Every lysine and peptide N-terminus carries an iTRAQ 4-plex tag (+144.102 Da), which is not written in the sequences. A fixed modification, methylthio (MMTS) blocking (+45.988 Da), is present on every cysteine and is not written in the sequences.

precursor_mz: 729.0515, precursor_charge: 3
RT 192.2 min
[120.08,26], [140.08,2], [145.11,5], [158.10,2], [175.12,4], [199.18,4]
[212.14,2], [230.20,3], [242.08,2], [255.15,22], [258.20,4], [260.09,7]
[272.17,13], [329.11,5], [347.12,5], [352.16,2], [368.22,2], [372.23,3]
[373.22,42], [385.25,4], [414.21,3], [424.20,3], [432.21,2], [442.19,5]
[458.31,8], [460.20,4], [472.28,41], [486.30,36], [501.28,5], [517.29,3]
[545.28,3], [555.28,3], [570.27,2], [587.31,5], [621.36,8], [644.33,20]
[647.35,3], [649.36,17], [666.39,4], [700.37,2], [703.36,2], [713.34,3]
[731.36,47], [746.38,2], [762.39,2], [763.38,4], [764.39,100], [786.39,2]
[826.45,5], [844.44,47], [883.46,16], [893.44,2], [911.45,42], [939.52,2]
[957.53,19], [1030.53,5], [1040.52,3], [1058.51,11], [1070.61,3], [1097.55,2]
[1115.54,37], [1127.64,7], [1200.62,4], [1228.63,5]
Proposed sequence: LDLYDFFGLILSGDSLPR
Assignment confidence: near certain, 99%
Precursor mass error: -12.0 ppm
Bonds covered: 16 of 17
Measured neutral mass: 2184.133 Da
Ions assigned: 764.39 [b5]; 844.44 [y8]; 731.36 [y7]; 373.22 [b2]; 911.45 [b6]; 472.28 [y4]; 1115.54 [b8]; 486.30 [b3]; 120.08 [immonium F]; 255.15 [y2-17]; 644.33 [y6]; 957.53 [y9]; 649.36 [b4]; 883.46 [a6]; 272.17 [y2]; 1058.51 [b7]; 458.31 [a3]; 1127.64 [y11]; 826.45 [y8-18]; 1228.63 [b9]; 587.31 [y5]; 1030.53 [a7]; 385.25 [y3]; 175.12 [y1]; 1070.61 [y10]; 414.21 [y8-17^2]; 713.34 [y7-18]; 230.20 [a1]; 1040.52 [b7-18]; 893.44 [b6-18]; 1097.55 [b8-18]; 939.52 [y9-18]; 352.16 [FFG internal]; 746.38 [b5-18]

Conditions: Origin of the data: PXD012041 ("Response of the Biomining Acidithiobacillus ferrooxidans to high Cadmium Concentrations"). The specimen is from Acidithiobacillus ferrooxidans ATCC 53993. The sample: strain: ATCC 53993; material: cells; itraq mix: control (114), adapted to 100 mM CdSO4 (115), 60 min shock in 75 mM CdSO4 (116). The protease here was trypsin. MS instrument: TripleTOF 5600.